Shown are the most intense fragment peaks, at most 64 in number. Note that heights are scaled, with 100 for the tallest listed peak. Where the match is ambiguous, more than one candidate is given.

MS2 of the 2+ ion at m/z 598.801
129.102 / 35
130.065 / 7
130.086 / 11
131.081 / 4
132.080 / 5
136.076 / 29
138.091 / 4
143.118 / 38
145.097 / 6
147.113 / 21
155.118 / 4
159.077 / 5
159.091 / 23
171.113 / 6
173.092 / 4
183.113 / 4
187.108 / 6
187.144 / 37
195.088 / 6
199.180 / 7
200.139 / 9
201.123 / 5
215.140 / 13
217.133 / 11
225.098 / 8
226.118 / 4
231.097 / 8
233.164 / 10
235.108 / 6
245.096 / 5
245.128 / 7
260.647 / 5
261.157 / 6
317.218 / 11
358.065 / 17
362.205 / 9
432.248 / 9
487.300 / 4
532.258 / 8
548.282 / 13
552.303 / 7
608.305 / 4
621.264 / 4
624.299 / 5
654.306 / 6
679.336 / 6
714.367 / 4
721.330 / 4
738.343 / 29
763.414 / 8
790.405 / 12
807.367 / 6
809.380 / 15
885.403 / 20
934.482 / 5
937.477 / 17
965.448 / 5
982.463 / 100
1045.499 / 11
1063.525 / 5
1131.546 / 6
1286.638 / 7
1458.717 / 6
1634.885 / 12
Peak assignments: y1-H2O 129.102, y1-NH3 130.086, y1 147.113, a2 187.144, y2-H2O 200.139, y2-NH3 201.123, b2 215.140, y4 362.205, y10^2 548.282, int. PFNFD 621.264, y6 624.299, y7 738.343, y8 885.403, y9 982.463
Peptide matches: {"TLPFNFDSGAK": 0.99}
Formula: C55H81N13O17
Theoretical neutral mass: 1195.5873 Da
Intensity explained: 42%
Bond coverage: 7 of 10
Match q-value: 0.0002
Protein: Aspartyl protease (Fjoh_4024, A5FCP0)
Protein positions: 307-317
Species: Flavobacterium johnsoniae
Neutral mass: 1195.587 Da
Residues the ladder does not order: F6-D7, S8-A10

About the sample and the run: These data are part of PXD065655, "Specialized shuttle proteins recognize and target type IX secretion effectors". The biological material was derived from Flavobacterium johnsoniae. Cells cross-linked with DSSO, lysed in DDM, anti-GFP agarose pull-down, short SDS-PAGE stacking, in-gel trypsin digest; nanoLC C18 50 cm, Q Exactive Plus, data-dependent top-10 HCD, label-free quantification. The sample was digested using trypsin. The instrument used was Q Exactive Plus. Where isotope peaks gave a fragment's charge, it was converted to its singly charged m/z.